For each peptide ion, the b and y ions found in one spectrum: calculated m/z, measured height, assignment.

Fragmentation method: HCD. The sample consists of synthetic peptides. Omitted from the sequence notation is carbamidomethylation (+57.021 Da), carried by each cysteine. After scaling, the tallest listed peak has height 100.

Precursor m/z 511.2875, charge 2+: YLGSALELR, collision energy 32
175.119;3 "y1"
277.155;10 "b2"
288.203;8 "y2"
334.176;2 "b3"
417.246;3 "y3"
530.330;6 "y4"
601.367;7 "y5"
688.399;8 "y6"
745.420;100 "y7"
858.504;13 "y8"

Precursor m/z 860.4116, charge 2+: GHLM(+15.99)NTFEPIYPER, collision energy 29
175.119;17 "y1"
195.088;100 "b2"
304.162;2 "y2"
308.172;61 "b3"
401.214;57 "y3"
455.207;15 "b4"
564.278;25 "y4"
569.250;8 "b5"
670.298;9 "b6"
763.371;3 "y12²⁺"
774.414;85 "y6"
817.366;9 "b7"
831.901;10 "y13²⁺"
903.457;24 "y7"
946.409;19 "b8"
1050.526;33 "y8"
1151.573;21 "y9"
1156.546;8 "b10"
1265.616;38 "y10"
1319.609;11 "b11"
1412.651;27 "y11"
1525.736;21 "y12"

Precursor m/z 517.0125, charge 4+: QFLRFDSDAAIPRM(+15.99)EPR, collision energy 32
175.119;9 "y1"
272.172;100 "y2"
276.134;3 "b2"
346.698;2 "b5²⁺"
401.214;34 "y3"
420.212;5 "y11³⁺"
457.747;17 "y7²⁺"
493.266;52 "y8²⁺"
528.785;64 "y9²⁺"
559.611;22 "y14³⁺"
586.298;28 "y10²⁺"
597.305;38 "y15³⁺"
629.814;33 "y11²⁺"
646.328;17 "y16³⁺"
687.328;7 "y12²⁺"
760.862;5 "y13²⁺"
801.404;3 "y6"

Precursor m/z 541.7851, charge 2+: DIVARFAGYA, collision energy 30
229.118;40 "b2"
253.118;13 "y2"
310.140;3 "y3"
328.187;5 "b3"
427.730;3 "y8²⁺"
555.325;5 "b5"
684.346;11 "y6"
702.393;3 "b6"
755.383;54 "y7"
773.430;15 "b7"
830.452;53 "b8"
854.452;100 "y8"
993.515;10 "b9"